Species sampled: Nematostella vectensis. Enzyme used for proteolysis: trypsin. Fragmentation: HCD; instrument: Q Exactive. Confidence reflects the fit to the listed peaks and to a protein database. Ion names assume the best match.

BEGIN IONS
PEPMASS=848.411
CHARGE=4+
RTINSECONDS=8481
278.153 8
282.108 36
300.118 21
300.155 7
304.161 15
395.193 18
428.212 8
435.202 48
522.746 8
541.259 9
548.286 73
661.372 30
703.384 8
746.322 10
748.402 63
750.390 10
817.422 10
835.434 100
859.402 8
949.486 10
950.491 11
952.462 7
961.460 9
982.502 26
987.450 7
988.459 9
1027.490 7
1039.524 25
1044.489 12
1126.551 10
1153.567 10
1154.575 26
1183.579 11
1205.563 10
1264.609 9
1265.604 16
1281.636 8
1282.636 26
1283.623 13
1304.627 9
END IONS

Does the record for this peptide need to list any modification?
Yes. Present: carbamidomethylation on C5.

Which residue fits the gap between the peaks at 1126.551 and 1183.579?
Measured gap 57.028 versus residue mass 57.021: a match to glycine (G).

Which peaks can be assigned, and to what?
304.16	y2 +ER
435.20	y3 +M
548.29	y4 +L
661.37	y5 +L
748.40	y6 +S
835.43	y7 +S
982.50	y8 +F
1039.52	y9 +G
1126.55	y10 +S
1183.58	y11 +G
300.16	b3 +LAD
428.21	b4 +Q
746.32	b7 +C[Carbamidomethyl]TG
859.40	b8 +L
987.45	b9 +Q
1044.49	b10 +G
1304.63	b12 +FL
817.42	y7-H2O
988.46	b9 13C

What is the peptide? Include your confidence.
LADQC[Carbamidomethyl]TGLQGFLIFHSFGGGTGSGFSSLLMER (prob. 0.99)